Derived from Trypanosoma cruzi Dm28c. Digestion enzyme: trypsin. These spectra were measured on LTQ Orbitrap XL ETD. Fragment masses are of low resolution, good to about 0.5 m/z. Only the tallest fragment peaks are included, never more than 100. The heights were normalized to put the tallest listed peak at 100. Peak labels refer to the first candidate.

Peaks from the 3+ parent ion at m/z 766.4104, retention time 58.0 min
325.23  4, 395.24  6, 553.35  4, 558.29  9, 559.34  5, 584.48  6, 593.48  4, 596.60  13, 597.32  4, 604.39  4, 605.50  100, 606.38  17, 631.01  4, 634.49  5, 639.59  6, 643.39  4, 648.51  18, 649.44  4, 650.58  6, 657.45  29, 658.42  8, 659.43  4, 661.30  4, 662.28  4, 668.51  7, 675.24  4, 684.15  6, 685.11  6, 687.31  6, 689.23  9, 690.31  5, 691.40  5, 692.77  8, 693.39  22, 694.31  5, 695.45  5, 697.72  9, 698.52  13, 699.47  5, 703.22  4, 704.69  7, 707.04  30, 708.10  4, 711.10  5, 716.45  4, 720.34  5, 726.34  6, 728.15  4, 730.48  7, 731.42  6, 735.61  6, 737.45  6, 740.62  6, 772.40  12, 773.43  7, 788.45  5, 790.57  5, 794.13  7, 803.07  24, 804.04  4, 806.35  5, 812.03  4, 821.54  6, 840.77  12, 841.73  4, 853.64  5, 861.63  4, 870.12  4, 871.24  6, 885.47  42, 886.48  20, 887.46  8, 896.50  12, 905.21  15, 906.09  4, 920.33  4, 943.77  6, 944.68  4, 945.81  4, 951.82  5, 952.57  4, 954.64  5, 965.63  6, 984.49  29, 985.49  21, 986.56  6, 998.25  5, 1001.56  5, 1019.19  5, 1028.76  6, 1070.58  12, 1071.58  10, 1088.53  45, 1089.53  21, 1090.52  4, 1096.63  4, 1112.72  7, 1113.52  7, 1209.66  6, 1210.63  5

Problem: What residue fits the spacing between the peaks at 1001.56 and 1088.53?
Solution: A gap of 86.97 fits serine (S), residue mass 87.03.

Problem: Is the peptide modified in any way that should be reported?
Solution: The answer is no.

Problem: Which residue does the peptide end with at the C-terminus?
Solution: The residue is lysine (K).

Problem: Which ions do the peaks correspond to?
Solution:
* 395.24 = y3 +TFK
* 558.29 = y4 +Y
* 772.40 = y6 +DV
* 885.47 = y7 +L
* 984.49 = y8 +V
* 1209.66 = y10 +PQ
* 605.50 = y10++
* 803.07 = y15++
* 693.39 = b6
* 1001.56 = b10
* 1088.53 = b11 +S
* 707.04 = b14++ +PQV
* 1070.58 = b11-H2O
* 657.45 = y5 or b13++
* 694.31 = b6 13C
* 773.43 = y6 13C
* 886.48 = y7 13C
* 985.49 = y8 13C
* 1071.58 = b11-H2O 13C
* 1089.53 = b11 13C
* 1210.63 = y10 13C

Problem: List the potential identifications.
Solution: LELVHTPPGGSPQVLDVYTFK (99%)

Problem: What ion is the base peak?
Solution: m/z 605.50 = y10++; the last 10 residues (PQVLDVYTFK), charge 2+.

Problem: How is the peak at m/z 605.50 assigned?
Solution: m/z 605.50: y10++, the last 10 residues (PQVLDVYTFK), charge 2+.

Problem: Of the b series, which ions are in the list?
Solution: b6, b10, b11 and b14.

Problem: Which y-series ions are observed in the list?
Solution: y3, y4, y6, y7, y8, y10 and y15.